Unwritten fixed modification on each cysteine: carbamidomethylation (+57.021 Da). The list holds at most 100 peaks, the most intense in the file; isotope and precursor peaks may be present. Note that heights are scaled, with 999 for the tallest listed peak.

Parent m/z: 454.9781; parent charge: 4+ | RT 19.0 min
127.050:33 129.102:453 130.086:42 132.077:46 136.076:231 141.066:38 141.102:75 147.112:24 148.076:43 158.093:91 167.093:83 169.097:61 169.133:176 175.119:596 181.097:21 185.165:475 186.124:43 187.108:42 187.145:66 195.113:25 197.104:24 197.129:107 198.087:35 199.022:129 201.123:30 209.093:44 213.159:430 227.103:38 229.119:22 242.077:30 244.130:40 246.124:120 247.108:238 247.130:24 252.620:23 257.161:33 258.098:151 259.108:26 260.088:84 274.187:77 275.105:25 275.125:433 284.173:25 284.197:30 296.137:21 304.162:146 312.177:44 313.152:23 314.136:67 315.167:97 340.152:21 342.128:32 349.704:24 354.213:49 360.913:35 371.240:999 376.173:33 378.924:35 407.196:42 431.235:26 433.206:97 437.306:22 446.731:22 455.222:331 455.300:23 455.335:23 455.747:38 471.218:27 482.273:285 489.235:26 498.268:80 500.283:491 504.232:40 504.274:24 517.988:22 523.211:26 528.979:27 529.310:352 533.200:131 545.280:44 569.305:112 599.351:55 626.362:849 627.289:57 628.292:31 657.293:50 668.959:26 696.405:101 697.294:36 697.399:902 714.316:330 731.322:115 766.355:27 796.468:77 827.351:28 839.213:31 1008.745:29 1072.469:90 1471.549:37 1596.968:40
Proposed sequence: HHTQSGTKDEPVEPVR
Est. probability: 0.99
Also possible: none found
Chemical formula: C76H121N25O27
Calculated mass: 1815.8864 Da
Error: -1.7 ppm
Intensity explained: 30%
Bonds covered: 10 of 15
Source protein: BRO1 domain-containing protein (G4V6A5)
Position in protein: 391-406
Order not shown by the fragments: G6-E10
Explained peaks: 158.09 -> y1-NH3, 175.12 -> y1, 186.12 -> y3++, 252.62 -> b4++, 257.16 -> y2-NH3, 274.19 -> y2, 275.13 -> b2, 296.14 -> b5++, 342.13 -> internal-DEP, 354.21 -> y3-NH3, 371.24 -> y3, 376.17 -> b3, 482.27 -> y4-H2O, 500.28 -> y4, 504.23 -> b4, 599.35 -> y5, 696.41 -> y6, 731.32 -> b7-H2O
Apparently also in the isolation window: IVAPPERK (2+), giving 147.11 -> y1, 213.16 -> b2, 284.20 -> b3, 529.31 -> y4, 626.36 -> y5, 697.40 -> y6, 796.47 -> y7

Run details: The sample analysed here came from Schistosoma mansoni. Recorded for this sample: material: esophageal fragment; time: adult, 45 days after mouse infection. Peptides were generated by digestion with trypsin.